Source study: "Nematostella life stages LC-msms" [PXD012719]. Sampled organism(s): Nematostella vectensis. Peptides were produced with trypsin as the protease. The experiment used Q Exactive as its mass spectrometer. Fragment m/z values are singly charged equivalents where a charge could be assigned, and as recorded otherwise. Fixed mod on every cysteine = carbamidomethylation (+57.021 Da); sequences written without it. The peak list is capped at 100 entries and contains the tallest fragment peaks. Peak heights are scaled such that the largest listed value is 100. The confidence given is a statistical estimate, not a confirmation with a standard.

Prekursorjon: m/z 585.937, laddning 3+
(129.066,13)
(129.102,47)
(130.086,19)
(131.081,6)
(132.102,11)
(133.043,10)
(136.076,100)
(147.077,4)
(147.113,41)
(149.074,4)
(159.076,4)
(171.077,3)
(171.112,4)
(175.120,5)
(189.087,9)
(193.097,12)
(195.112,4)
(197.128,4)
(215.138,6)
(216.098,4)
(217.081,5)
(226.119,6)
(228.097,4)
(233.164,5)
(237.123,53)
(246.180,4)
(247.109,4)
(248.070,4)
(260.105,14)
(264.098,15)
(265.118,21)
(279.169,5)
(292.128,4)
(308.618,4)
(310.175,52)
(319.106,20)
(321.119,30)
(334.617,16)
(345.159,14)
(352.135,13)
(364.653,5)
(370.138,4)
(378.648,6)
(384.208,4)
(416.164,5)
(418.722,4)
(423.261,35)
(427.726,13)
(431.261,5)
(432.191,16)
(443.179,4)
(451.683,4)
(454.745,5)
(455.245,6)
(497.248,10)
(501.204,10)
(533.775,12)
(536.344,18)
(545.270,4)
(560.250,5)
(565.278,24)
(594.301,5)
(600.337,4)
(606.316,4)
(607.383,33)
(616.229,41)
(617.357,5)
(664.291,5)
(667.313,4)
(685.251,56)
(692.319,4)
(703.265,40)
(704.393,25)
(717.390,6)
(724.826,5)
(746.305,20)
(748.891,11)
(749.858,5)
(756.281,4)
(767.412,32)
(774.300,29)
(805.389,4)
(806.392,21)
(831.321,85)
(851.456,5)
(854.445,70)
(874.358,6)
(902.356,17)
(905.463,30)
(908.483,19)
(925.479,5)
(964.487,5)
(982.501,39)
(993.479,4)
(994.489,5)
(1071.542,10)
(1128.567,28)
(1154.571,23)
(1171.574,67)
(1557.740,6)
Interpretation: DRDNDSAGASCAIIYK
Est. probability: 99%
Elemental formula: C71H114N22O28S | Share of listed intensity explained: 60% | Cleavages seen: 12 of 15 | Organism: Nematostella vectensis | Measured neutral mass: 1754.789 Da | Residues whose order the peaks leave open: D1-N4
Annotated peaks:
internal AG	129.066
y1-H2O	129.102
y1-NH3	130.086
internal SA-CO	131.081
Imm-C(cam)	133.043
Imm-Y	136.076
y2-NH3²⁺	147.077
y1	147.113
internal SA	159.076
internal SAG	216.098
internal SC	248.070
b5²⁺	308.618
y2	310.175
internal ASC	319.106
internal CAI	345.159
b6²⁺	352.135
b3-NH3	370.138
b7-H2O²⁺	378.648
y6²⁺	384.208
b8²⁺	416.164
y7-H2O²⁺	418.722
y3	423.261
y7²⁺	427.726
internal SCAI	432.191
b9²⁺	451.683
b4	501.204
y4	536.344
y5	607.383
b5	616.229
b6-H2O	685.251
b6	703.265
a7	746.305
y6	767.412
b7	774.300
b8	831.321
y7	854.445
a9	874.358
b9	902.356
y8	925.479
y9-H2O	964.487
y9	982.501